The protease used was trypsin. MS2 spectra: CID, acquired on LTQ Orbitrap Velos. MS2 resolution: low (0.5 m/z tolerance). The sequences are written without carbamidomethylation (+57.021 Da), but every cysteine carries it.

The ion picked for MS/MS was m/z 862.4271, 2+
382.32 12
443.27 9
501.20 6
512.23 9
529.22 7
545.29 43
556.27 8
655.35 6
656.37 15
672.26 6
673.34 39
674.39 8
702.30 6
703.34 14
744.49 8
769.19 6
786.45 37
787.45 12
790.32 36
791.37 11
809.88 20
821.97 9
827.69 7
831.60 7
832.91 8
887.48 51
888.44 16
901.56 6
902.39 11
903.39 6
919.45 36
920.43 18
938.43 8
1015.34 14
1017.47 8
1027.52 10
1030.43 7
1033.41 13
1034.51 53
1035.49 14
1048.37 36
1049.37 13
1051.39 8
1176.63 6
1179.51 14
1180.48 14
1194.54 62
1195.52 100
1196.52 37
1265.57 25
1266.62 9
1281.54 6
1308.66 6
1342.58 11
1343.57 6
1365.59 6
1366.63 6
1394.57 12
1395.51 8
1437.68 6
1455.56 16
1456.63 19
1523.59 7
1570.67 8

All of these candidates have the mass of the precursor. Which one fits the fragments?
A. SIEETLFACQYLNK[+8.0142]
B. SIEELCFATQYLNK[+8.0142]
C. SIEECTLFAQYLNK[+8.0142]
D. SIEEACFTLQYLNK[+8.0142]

Pick D, SIEEACFTLQYLNK[+8.0142]. Matched b and y ion counts: 11 for A, 10 for B, 12 for C and 15 for D.

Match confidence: very high
Fragment matches: 382.32: y(3), 512.23: b(5)-H2O, 545.29: y(4), 655.35: y(5)-H2O, 656.37: y(5)-NH3, 672.26: b(6)-H2O, 673.34: y(5), 674.39: y(5) 13C, 786.45: y(6), 787.45: y(6) 13C, 809.88: y(13)-H2O²⁺, 887.48: y(7), 888.44: y(7) 13C, 938.43: b(8), 1017.47: y(8)-NH3, 1033.41: b(9)-H2O, 1034.51: y(8), 1035.49: y(8) 13C, 1051.39: b(9), 1176.63: y(9)-H2O, 1179.51: b(10), 1194.54: y(9), 1265.57: y(10), 1266.62: y(10) 13C, 1342.58: b(11), 1343.57: b(11) 13C, 1394.57: y(11), 1395.51: y(11) 13C, 1437.68: b(12)-H2O, 1455.56: b(12), 1523.59: y(12)